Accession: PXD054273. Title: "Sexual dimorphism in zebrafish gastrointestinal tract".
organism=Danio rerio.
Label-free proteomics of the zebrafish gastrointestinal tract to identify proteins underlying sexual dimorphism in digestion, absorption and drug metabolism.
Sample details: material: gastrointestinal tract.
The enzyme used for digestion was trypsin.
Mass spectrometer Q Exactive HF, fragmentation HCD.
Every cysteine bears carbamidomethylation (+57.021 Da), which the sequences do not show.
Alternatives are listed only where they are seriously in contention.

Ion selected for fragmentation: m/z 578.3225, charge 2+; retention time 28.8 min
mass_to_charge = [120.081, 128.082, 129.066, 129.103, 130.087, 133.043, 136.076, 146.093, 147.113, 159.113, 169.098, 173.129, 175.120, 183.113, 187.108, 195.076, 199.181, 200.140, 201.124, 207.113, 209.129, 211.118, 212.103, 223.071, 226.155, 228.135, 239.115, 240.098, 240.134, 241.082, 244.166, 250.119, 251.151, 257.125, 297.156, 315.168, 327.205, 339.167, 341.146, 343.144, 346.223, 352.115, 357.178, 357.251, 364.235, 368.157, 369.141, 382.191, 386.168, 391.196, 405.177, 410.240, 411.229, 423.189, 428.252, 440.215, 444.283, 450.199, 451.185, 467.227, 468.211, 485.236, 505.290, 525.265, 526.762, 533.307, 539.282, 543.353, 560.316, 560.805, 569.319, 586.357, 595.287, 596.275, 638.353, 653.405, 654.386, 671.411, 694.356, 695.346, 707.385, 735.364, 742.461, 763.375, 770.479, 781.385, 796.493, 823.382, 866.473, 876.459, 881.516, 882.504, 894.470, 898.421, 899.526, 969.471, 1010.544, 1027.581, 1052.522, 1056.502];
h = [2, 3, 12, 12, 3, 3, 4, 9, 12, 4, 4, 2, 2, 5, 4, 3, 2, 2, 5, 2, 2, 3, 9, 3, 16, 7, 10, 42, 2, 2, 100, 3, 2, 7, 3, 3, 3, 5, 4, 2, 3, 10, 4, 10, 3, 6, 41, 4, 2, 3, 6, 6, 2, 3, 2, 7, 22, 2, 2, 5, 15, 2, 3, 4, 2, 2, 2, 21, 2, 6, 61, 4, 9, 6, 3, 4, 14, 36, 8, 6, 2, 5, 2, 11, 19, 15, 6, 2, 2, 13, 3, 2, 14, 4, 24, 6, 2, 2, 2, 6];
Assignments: 147.11: y1; 244.17: y2; 357.25: y3; 444.28: y4; 543.35: y5; 671.41: y6; 770.48: y7; 899.53: y8; 1027.58: y9; 257.13: b2; 386.17: b3; 485.24: b4; 129.10: y1-H2O; 130.09: y1-NH3; 226.16: y2-H2O; 653.41: y6-H2O; 654.39: y6-NH3; 327.21: y6-H2O^2; 881.52: y8-H2O; 505.29: y9-H2O^2; 239.12: b2-H2O; 240.10: b2-NH3; 368.16: b3-H2O; 369.14: b3-NH3; 467.23: b4-H2O; 468.21: b4-NH3; 595.29: b5-H2O; 596.28: b5-NH3; 694.36: b6-H2O; 781.39: b7-H2O; 894.47: b8-H2O; 569.32: precursor-H2O^2; 173.13: SL-CO internal; 183.11: SL-H2O internal; 200.14: VQ-CO internal; 201.12: SL internal; 228.14: VQ internal; 297.16: QVS-H2O internal; 315.17: QVS internal; 339.17: QEV-H2O internal; 357.18: QEV internal; 428.25: QVSL internal
Likeliest peptide: QQEVQVSLPK
Confidence: secure
Elemental formula: C50H86N14O17
Calculated mass: 1154.6295 Da
Neutral mass: 1154.630 Da
Residues whose order the peaks leave open: none
Another precursor seems to contribute: VSAYSDWISK/2 at m/z 578.29, with 187.11: b2; 533.31: y4; 735.36: y6; 969.47: y8; 1056.50: y9